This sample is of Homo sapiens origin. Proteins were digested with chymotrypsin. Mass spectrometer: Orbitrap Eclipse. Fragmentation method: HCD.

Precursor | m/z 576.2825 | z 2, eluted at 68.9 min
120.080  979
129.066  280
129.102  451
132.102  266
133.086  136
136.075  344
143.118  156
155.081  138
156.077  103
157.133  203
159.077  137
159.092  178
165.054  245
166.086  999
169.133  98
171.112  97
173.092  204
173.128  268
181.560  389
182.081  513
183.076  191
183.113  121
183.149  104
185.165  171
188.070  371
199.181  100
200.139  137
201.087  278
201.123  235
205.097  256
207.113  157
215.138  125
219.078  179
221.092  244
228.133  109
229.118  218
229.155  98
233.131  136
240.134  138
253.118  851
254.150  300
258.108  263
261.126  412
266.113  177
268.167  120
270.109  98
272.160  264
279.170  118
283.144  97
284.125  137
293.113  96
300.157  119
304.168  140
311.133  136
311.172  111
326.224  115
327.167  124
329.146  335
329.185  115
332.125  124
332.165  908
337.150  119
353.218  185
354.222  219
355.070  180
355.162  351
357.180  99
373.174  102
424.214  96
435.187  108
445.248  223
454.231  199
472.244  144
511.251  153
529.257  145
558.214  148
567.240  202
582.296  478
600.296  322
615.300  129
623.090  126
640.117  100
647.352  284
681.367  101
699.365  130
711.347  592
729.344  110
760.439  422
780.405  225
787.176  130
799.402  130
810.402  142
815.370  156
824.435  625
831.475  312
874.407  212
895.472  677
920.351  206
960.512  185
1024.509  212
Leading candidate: EATAVGAVEASF
Match confidence: secure, 99%
Mods: none; Molecular formula: C50H78N12O19; Intensity explained: 29%; Backbone bonds with an ion: 8 of 11; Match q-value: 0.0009; Organism: Homo sapiens; Measured neutral mass: 1150.550 Da
Fragment annotation: y1 (166.086), y2 (253.118), b2 (201.087), b4 (373.174), b5 (472.244), b6 (529.257), b7 (600.296), b8 (699.365), y4-H2O (435.187), b2-H2O (183.076), b3-H2O (284.125), b4-H2O (355.162), b5-H2O (454.231), b6-H2O (511.251), b7-H2O (582.296), b8-H2O (681.367), b9-H2O (810.402), a2 (173.092), AVG internal (228.133), TAV-H2O internal (254.150), TAV internal (272.160), AVE internal (300.157), Imm-F (120.080)